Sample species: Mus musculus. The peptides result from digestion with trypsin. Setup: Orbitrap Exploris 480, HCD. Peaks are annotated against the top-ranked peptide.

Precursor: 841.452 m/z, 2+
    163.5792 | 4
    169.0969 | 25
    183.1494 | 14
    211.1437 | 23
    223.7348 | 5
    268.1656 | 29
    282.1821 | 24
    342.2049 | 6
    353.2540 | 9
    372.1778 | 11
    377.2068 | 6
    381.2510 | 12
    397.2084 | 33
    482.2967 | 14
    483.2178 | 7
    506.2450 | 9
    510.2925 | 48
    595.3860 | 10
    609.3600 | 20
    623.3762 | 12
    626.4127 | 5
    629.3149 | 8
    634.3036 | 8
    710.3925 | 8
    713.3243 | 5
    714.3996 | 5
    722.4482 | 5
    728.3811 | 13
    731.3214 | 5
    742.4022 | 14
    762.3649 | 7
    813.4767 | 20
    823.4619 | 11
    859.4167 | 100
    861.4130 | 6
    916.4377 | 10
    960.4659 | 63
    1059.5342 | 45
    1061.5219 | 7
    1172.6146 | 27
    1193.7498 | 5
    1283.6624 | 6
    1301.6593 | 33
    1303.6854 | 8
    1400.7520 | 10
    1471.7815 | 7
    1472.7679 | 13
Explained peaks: 169.0969 [internal PA], 183.1494 [a2], 211.1437 [b2], 268.1656 [internal PAV], 282.1821 [b3], 342.2049 [internal VEL], 353.2540 [a4], 377.2068 [y3], 381.2510 [b4], 397.2084 [internal PAVE], 482.2967 [a5], 483.2178 [internal PGAQE], 506.2450 [y4], 510.2925 [b5], 595.3860 [a6], 609.3600 [internal PAVELV], 623.3762 [b6], 634.3036 [y5], 722.4482 [b7], 762.3649 [y7], 859.4167 [y8], 960.4659 [y9], 1059.5342 [y10], 1172.6146 [y11], 1283.6624 [y12-H2O], 1301.6593 [y12], 1400.7520 [y13], 1471.7815 [y14]
Putative peptide: IPAVELVTPGAQETEK 99%
PTMs: none | Molecular formula: C74H124N18O26 | Calculated mass: 1680.8934 Da | Explained intensity: 79% | Cleavages seen: 11 of 15 | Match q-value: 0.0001 | Taxon: Mus musculus | Order not fixed by the main ion series: I1-P2, G10-A11, T14-K16